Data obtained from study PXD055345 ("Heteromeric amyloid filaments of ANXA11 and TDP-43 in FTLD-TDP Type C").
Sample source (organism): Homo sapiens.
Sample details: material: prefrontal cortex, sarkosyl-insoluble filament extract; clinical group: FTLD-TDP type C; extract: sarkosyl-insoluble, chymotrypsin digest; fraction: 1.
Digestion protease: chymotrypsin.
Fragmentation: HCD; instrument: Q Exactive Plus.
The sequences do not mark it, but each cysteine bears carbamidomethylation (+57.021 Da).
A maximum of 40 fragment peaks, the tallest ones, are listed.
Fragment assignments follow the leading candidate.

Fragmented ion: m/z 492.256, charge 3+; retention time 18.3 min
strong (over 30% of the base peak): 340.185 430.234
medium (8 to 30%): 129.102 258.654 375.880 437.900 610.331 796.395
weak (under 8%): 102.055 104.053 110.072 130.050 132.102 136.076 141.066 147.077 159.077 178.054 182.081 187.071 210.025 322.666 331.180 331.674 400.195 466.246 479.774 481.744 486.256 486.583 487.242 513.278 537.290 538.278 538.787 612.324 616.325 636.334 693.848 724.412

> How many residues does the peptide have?
Residues: 13.

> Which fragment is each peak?
182.08 y(1); 340.19 y(5)++; 481.74 y(8)++; 430.23 y(11)+++; 187.07 b(2); 400.20 b(4); 513.28 b(5); 610.33 b(6); 796.40 b(8); 331.67 y(5)-NH3++; 636.33 y(11)-NH3++; 693.85 y(12)-NH3++; 159.08 a(2); 486.26 p-H2O+++; 486.58 p-NH3+++; 136.08 imm(Y)

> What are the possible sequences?
ADGRLPADQRRGY
Probability correct: 99%